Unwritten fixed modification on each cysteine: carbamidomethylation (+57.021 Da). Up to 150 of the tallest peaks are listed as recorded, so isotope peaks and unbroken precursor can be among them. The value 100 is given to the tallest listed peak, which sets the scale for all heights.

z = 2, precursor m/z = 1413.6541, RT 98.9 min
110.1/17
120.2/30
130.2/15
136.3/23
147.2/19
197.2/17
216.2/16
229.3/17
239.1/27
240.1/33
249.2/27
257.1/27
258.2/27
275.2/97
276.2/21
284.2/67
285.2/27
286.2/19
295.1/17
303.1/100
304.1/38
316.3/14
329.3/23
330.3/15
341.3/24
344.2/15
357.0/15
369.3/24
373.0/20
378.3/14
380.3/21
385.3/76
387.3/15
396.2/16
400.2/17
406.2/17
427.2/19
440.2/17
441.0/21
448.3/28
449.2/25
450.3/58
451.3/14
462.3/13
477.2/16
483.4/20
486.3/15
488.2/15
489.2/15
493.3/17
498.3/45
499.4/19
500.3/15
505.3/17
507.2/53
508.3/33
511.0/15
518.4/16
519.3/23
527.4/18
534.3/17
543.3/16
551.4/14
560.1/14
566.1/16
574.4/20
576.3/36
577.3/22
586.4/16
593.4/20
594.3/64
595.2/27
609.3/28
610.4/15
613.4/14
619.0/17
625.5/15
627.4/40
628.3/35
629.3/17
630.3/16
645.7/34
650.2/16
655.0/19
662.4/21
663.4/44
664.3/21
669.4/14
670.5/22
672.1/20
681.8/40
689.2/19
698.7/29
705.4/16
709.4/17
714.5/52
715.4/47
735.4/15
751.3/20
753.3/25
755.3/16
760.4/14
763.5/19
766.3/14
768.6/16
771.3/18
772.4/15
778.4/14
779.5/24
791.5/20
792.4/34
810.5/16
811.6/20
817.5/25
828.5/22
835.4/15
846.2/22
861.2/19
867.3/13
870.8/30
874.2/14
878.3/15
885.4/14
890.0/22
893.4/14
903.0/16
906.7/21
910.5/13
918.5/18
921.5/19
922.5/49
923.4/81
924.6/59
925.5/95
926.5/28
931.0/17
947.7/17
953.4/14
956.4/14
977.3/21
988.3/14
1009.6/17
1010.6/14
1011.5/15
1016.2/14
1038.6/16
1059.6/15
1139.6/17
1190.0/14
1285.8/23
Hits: {"(+26.02)-EFFGSSQLSQFM(+15.99)DQNNPLSEITHK": "90%"}
Modifications: an acetaldehyde adduct on the N-terminus and oxidation on M12 | Monoisotopic mass: 2825.2967 Da | Precursor mass error: -1.1 ppm | Bonds covered: 14 of 23 | Observed mass: 2825.294 Da | Order not fixed by the main ion series: E1-F2, S6-L8, Q10-N15, P17-L18
Interpreted peaks:
immonium H: 110.1
immonium F: 120.2
y1: 147.2
a2: 275.2
y2: 284.2
b2: 303.1
y3: 385.3
b3: 450.3
b3 13C: 451.3
b4-H2O: 489.2
y4: 498.3
y4 13C: 499.4
b4: 507.2
b5-H2O: 576.3
b5: 594.3
b5 13C: 595.2
y5: 627.4
b6-H2O: 663.4
b6-H2O 13C: 664.3
y6: 714.5
b7-NH3: 792.4
y7-NH3: 810.5
b8: 922.5
y8: 924.6
b9: 1009.6
y9: 1038.6

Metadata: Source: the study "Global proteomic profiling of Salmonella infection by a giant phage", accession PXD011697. The sample: organism: Salmonella enterica serovar Typhimurium; material: cells; medium: M9CA medium with glucose. The digestion used trypsin. The data come from Orbitrap Fusion Lumos. Expect fragment mass errors of up to 0.5 m/z.